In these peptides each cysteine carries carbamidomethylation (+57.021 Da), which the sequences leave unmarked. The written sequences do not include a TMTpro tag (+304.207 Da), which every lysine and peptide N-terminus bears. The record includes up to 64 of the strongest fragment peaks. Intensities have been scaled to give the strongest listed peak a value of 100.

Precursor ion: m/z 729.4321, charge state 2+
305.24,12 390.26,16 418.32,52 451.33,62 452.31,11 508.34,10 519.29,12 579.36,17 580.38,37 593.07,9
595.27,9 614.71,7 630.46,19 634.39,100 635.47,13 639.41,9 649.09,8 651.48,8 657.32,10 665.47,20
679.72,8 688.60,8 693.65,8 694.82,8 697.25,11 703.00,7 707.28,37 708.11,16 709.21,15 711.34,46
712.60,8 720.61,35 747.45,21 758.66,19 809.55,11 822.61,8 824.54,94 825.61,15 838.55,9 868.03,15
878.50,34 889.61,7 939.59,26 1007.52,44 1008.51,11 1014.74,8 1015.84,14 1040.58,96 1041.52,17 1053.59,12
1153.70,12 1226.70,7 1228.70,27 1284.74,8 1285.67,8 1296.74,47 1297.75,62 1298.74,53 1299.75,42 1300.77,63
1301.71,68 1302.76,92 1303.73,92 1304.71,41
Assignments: {"451.33": "y1", "580.38": "y2", "711.34": "y3", "824.54": "y4", "939.59": "y5", "1040.58": "y6", "418.32": "b1", "519.29": "b2", "634.39": "b3", "747.45": "b4", "878.50": "b5", "1007.52": "b6", "390.26": "a1", "720.61": "precursor-18^2+", "452.31": "y1 iso1", "635.47": "b3 iso1", "825.61": "y4 iso1", "1008.51": "b6 iso1", "1041.52": "y6 iso1"}
Assignment: ITDLMEK (85%) or LSEIMEK (10%)
Modifications: only the fixed ones | Chemical formula: C52[13C]14H114N10[15N]4O19S | Monoisotopic mass: 1456.8456 Da | Precursor error: +2.7 ppm | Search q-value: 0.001 | From protein: Myeloid cell nuclear differentiation antigen (MNDA, P41218) | Position in protein: 48-54 | Taxon: Homo sapiens

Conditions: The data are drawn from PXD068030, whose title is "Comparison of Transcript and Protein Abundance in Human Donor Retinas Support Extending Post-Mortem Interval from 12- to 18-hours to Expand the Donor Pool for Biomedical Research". The origin of the sample is Homo sapiens. Experimental condition: material: retina (macular punch inferior to fovea); mixed in multiplex: post-mortem interval 12 h and 18 h, 7 donors; fraction: high pH fraction 30% acetonitrile. The proteins had been digested by trypsin. Acquisition: CID on Orbitrap Eclipse. Fragments were measured at unit resolution, so match them within 0.5 m/z.